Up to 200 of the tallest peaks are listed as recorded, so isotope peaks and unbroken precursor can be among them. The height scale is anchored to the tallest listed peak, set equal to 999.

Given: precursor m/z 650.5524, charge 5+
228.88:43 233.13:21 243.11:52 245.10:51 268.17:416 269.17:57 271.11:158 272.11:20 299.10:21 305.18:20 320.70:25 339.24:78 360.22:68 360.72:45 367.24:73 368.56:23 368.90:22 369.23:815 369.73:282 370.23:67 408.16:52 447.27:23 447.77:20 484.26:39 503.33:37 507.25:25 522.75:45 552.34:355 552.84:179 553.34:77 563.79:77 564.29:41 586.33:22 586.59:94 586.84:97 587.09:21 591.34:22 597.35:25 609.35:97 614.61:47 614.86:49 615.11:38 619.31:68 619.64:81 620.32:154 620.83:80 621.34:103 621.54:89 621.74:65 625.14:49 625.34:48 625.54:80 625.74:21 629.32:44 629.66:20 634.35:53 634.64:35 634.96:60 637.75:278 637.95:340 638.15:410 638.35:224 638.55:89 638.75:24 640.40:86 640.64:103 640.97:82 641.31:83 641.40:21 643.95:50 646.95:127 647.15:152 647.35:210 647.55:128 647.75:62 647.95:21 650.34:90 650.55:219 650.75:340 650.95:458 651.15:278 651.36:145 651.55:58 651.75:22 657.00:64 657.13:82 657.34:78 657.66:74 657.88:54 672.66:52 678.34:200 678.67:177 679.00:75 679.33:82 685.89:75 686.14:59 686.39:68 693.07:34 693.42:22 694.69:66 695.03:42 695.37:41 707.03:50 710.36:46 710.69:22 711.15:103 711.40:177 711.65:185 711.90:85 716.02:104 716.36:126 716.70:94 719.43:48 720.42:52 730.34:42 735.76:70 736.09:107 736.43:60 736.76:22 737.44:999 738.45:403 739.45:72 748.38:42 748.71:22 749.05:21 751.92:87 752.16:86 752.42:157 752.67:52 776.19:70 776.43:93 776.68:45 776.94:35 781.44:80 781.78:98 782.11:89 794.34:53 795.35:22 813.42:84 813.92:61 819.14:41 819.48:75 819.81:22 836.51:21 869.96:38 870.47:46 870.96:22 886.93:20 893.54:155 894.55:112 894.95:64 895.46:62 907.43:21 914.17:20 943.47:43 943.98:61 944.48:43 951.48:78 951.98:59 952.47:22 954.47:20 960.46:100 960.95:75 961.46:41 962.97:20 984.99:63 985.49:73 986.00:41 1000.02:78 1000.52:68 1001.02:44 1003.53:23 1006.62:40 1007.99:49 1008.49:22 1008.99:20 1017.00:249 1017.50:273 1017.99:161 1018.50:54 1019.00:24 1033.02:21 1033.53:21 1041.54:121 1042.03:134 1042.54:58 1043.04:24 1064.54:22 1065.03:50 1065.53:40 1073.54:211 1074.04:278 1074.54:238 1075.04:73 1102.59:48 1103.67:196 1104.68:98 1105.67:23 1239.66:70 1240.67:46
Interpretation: M[+15.9949]PYTDAVIHEIQRFSDLIPIGVPHRVTK
Reliability: 90%
Modifications: oxidation on M1 | Formula: C147H234N40O41S | Calculated mass: 3247.7176 Da | Error: +2.5 ppm | Protein match: Cytochrome P450 (Cyp2b10, G3X8Q9) | Organism: Mus musculus | Observed mass: 3247.726 Da | Stretches of unproven order: M1-P2, D5-V7, E10-D16, R25-K28
Labelled peaks: y4 = 503.33; y5 = 640.40; y5^2+ = 320.70; y6 = 737.44; y6^2+ = 369.23; y7 = 836.51; y8 = 893.54; y8^2+ = 447.27; y9 = 1006.62; y10 = 1103.67; y10^2+ = 552.34; y10^3+ = 368.56; y19^3+ = 735.76; y20^3+ = 781.44; y21^3+ = 819.14; y24^3+ = 914.17; b2 = 245.10; b3 = 408.16; b7 = 794.34; b8 = 907.43; b9^2+ = 522.75; b16^2+ = 960.46; b16^3+ = 640.64; b17^2+ = 1017.00; b17^3+ = 678.34; b18^2+ = 1073.54; b18^3+ = 716.02; b19^3+ = 748.38; b23^3+ = 870.47; y6-18 = 719.43; y6-17 = 720.42; y6-18^2+ = 360.22; y7-17 = 819.48; b7-64 = 730.34; b17-18^2+ = 1007.99; b18-18^2+ = 1064.54; b18-17^2+ = 1065.03; precursor-64^5+ = 637.75; precursor-18^5+ = 646.95; precursor-17^5+ = 647.15; precursor^5+ = 650.55; internal PIG = 268.17; internal PIGV = 367.24; internal PHRVT = 591.34; internal PIG isotope = 269.17; y6-18^2+ isotope = 360.72; y10^3+ isotope = 368.90; y6^2+ isotope = 369.73; y6^2+ 2nd isotope = 370.23; y8^2+ isotope = 447.77; y10^2+ isotope = 552.84; y10^2+ 2nd isotope = 553.34; precursor-64^5+ isotope = 637.95; precursor-64^5+ 2nd isotope = 638.15; precursor-64^5+ 3rd isotope = 638.35; b16^3+ isotope = 640.97; b16^3+ 2nd isotope = 641.31; precursor-17^5+ isotope = 647.35; precursor-17^5+ 2nd isotope = 647.55; precursor-17^5+ 3rd isotope = 647.75; precursor^5+ isotope = 650.75; precursor^5+ 2nd isotope = 650.95; precursor^5+ 3rd isotope = 651.15; b17^3+ isotope = 678.67; b17^3+ 2nd isotope = 679.00; b17^3+ 3rd isotope = 679.33; b18^3+ isotope = 716.36; b18^3+ 2nd isotope = 716.70; y19^3+ isotope = 736.09; y19^3+ 2nd isotope = 736.43; y19^3+ 3rd isotope = 736.76; y6 isotope = 738.45; y6 2nd isotope = 739.45; b19^3+ isotope = 748.71; b19^3+ 2nd isotope = 749.05; y20^3+ isotope = 781.78; y20^3+ 2nd isotope = 782.11; b7 isotope = 795.35; y8 isotope = 894.55; b17-18^2+ isotope = 1008.49; b17-18^2+ 2nd isotope = 1008.99; b17^2+ isotope = 1017.50; b17^2+ 2nd isotope = 1017.99; b17^2+ 3rd isotope = 1018.50; b18-17^2+ isotope = 1065.53; b18^2+ isotope = 1074.04; b18^2+ 2nd isotope = 1074.54; b18^2+ 3rd isotope = 1075.04; y10 isotope = 1104.68

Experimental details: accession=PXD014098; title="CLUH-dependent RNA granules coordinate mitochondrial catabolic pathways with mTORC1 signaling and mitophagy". Biological source: Mus musculus. Protease: trypsin. Precursors were fragmented using HCD; instrument: Q Exactive.